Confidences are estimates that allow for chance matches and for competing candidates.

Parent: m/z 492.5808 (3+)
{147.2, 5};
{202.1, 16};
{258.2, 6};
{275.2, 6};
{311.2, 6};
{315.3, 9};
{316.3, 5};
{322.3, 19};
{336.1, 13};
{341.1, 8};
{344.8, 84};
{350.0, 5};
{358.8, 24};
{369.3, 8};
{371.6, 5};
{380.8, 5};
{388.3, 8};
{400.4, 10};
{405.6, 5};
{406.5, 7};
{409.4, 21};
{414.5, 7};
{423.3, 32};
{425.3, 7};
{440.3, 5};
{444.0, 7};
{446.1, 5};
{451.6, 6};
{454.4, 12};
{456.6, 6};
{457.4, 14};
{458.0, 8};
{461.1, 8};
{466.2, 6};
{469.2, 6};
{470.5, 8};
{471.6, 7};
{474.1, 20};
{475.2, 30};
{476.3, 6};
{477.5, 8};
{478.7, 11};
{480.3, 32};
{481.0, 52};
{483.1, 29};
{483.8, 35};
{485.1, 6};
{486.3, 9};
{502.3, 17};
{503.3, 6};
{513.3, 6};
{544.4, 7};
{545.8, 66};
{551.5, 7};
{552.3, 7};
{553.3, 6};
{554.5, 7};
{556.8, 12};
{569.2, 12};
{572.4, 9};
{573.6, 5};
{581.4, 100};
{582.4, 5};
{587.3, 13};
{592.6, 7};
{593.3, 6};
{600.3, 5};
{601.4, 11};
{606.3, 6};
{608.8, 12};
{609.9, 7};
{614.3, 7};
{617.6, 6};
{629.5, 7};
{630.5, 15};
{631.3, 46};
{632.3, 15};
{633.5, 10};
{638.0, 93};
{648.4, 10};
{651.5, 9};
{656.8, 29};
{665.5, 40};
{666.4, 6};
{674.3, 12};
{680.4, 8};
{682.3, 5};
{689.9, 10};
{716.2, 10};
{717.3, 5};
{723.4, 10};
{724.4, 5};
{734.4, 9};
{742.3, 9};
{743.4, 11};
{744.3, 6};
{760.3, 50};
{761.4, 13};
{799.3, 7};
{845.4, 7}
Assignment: YKNYFEENIQK [90%]
Calculated mass: 1474.7092 Da | Share of listed intensity explained: 21% | Bonds covered: 7 of 10 | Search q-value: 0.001 | Observed mass: 1474.721 Da
Ions assigned: [(358.8, "b5++"), (380.8, "y6++"), (388.3, "y3+"), (423.3, "b6++"), (454.4, "y7++"), (502.3, "y4+"), (503.3, "y4+ isotope"), (569.2, "b4+"), (601.4, "b9++"), (631.3, "y5+"), (632.3, "y5+ isotope"), (665.5, "b10++"), (716.2, "b5+"), (717.3, "b5+ isotope"), (760.3, "y6+"), (761.4, "y6+ isotope"), (845.4, "b6+")]

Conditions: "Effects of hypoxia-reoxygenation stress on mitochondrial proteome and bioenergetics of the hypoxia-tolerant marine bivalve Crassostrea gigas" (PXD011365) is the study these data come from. Organism(s): Magallana gigas. The sample: material: gill mitochondria; extract: phosphoprotein-enriched mitochondrial proteins. Enzyme used for proteolysis: trypsin. The fragment scans are low resolution (about ±0.5 m/z).